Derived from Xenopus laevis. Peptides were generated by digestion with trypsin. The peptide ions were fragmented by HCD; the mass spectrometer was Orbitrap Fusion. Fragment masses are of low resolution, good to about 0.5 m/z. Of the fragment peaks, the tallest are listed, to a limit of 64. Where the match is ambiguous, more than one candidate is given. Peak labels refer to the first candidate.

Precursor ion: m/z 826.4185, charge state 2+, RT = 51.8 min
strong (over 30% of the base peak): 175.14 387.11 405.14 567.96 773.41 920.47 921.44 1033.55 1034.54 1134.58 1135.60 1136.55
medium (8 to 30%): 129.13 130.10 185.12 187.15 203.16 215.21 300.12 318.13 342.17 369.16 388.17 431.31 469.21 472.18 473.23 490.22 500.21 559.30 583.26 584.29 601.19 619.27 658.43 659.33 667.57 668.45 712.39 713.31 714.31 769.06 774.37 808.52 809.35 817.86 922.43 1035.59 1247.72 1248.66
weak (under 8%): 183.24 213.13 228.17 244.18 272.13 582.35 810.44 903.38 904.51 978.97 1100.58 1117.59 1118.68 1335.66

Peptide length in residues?
Residue count: 14.

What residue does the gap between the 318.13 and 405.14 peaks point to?
The difference is 87.01, which corresponds to serine (S), residue mass 87.03.

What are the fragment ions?
175.14 y1; 185.12 b2-18; 203.16 b2; 300.12 b3-18; 318.13 b3; 387.11 b4-18; 388.17 b4-18 isotope; 405.14 b4; 431.31 y3; 490.22 a5; 500.21 b5-18; 559.30 y4; 567.96 y9^2+; 601.19 b6-18; 619.27 b6; 658.43 y5; 659.33 y5 isotope; 769.06 y13^2+; 773.41 y6; 774.37 y6 isotope; 903.38 y7-17; 904.51 y7-17 isotope; 920.47 y7; 921.44 y7 isotope; 1033.55 y8; 1117.59 y9-17; 1118.68 y9-17 isotope; 1134.58 y9; 1135.60 y9 isotope; 1247.72 y10

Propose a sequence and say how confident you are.
#1 DSDSITLFDVQQKR (0.99)

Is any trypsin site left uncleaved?
Cleavage did not occur after K13; the total is 1.

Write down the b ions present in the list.
b2, b3, b4 and b6.